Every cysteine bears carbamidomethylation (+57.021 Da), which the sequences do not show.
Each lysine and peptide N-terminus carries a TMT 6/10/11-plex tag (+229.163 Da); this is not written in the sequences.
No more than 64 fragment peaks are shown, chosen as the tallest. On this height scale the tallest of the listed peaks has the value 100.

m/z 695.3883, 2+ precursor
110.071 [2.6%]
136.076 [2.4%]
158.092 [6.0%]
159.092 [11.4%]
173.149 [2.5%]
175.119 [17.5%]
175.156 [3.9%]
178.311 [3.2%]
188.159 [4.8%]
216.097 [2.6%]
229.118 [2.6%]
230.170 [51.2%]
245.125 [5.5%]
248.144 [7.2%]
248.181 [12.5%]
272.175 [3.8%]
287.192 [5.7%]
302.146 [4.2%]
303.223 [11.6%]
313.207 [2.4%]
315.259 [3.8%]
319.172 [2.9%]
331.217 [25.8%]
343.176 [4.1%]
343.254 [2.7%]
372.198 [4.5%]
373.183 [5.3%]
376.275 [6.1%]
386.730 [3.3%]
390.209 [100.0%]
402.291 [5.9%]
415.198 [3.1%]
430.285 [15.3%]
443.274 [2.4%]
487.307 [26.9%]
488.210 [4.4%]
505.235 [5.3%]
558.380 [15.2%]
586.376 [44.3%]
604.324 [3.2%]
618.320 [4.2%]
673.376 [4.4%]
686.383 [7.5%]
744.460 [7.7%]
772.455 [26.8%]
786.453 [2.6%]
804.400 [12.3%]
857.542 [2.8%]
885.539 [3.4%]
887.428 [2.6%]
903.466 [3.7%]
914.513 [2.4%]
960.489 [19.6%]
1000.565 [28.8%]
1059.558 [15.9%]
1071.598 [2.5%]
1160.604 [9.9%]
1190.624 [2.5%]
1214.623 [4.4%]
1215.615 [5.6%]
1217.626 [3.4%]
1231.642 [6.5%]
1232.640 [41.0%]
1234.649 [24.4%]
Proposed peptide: TVGVWIDAGSR
Confidence: 0.99
Could also be: none
Mods: only the fixed ones
Elemental formula: C59[13C]4H101N16[15N]O18
Calculated mass: 1388.7615 Da
Bonds covered: 9 of 10
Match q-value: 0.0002
Source protein: Cytochrome b-c1 complex subunit 1, mitochondrial (Uqcrc1, Q9CZ13)
Residues: 70-80
Protein's organism: Mus musculus
Observed mass: 1388.762 Da
Termini: one end was not made by the enzyme
Stretches of unproven order: G9-S10
What each peak is: [(390.209, "y4+"), (230.170, "tag ion"), (586.376, "b4+"), (1000.565, "b7+"), (487.307, "b3+"), (772.455, "b5+"), (331.217, "b1+"), (960.489, "y9+"), (175.119, "y1+"), (1059.558, "y10+"), (430.285, "b2+"), (558.380, "a4+"), (804.400, "y7+"), (303.223, "a1+"), (159.092, "immonium W"), (744.460, "a5+"), (686.383, "prec-H2O++"), (158.092, "y1-NH3+"), (402.291, "a2+"), (245.125, "y2-NH3+"), (505.235, "y5+"), (373.183, "y4-NH3+"), (372.198, "y4-H2O+"), (488.210, "y5-NH3+"), (302.146, "y3-NH3+"), (618.320, "y6+"), (343.176, "int. GVW"), (903.466, "y8+"), (885.539, "b6+"), (415.198, "int. WID"), (319.172, "y3+"), (857.542, "a6+"), (229.118, "int. ID"), (216.097, "int. AGS"), (1071.598, "b8+")]

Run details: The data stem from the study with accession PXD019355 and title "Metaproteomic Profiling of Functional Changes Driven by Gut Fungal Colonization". Species: Mus musculus. Conditions of this sample: material: jejunal tissue. Proteins were subjected to digestion with trypsin. Spectra from Orbitrap Fusion Lumos, fragmentation method HCD.